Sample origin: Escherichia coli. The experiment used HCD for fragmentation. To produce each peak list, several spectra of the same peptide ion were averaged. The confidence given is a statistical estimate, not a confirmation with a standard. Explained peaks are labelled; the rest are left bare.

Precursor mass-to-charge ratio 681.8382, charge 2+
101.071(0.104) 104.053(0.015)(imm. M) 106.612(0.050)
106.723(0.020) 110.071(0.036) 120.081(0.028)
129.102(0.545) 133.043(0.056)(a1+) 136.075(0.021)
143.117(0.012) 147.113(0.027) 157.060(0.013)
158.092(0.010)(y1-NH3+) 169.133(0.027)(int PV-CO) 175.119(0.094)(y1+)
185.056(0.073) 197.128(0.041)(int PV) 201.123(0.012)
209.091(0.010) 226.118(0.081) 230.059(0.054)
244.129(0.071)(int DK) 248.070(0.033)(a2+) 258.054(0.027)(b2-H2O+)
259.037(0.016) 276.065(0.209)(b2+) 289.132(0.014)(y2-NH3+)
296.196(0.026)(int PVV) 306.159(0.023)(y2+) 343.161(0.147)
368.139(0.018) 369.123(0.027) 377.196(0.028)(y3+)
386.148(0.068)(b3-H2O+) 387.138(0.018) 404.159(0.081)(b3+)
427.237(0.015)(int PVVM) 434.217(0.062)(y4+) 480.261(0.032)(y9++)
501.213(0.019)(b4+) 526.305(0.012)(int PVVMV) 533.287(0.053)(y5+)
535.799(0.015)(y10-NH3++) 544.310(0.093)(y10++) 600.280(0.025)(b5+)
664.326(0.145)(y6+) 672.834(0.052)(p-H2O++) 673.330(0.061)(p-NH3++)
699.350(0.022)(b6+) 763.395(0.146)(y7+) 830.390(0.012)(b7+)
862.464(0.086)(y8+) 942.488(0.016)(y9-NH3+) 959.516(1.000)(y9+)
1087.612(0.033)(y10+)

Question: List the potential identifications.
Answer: C(cam)DKPVVMVGAMR [99%]